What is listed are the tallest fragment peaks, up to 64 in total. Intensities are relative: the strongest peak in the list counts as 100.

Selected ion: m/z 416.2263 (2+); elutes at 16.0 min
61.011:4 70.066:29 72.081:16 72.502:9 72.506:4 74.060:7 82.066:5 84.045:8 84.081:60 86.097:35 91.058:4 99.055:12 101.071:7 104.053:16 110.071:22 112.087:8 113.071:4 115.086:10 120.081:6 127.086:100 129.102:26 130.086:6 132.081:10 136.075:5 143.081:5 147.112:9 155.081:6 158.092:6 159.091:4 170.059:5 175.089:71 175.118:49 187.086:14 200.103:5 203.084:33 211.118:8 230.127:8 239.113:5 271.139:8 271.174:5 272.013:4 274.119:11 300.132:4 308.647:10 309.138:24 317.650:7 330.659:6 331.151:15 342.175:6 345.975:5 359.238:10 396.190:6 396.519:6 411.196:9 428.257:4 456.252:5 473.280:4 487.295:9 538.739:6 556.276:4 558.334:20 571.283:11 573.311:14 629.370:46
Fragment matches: immonium Q-NH3 (84.05), immonium L/I (86.10), immonium Q (101.07), immonium M (104.05), immonium R-NH3 (112.09), y1-NH3 (158.09), a2 (175.09), y1 (175.12), b2 (203.08), AAQ internal (271.14), y2-NH3 (271.17), b3 (274.12), AAQA internal (342.18), y3 (359.24), y4 (487.30), y5 (558.33), y6 (629.37)
Ranked matches:
  AMAAQALR (near certain, 99%)
Modifications: none
Chemical formula: C34H62N12O10S
Bonds covered: 5 of 7
Neutral mass: 830.438 Da
Stretches of unproven order: A1-M2, A6-L7

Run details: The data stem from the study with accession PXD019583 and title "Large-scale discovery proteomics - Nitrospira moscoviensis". The origin of the sample is Nitrospira moscoviensis. Conditions of this sample: run type: fraction series; strain: M-1; genome: NZ_CP011801.1; material: cells; medium: NOB mineral salts medium with nitrite; setting: membrane bioreactor, steady state; extract: soluble protein fraction, high pH reversed-phase fractionated; fraction: high pH fraction 3. The protease used was trypsin. Instrument for these spectra: Q Exactive.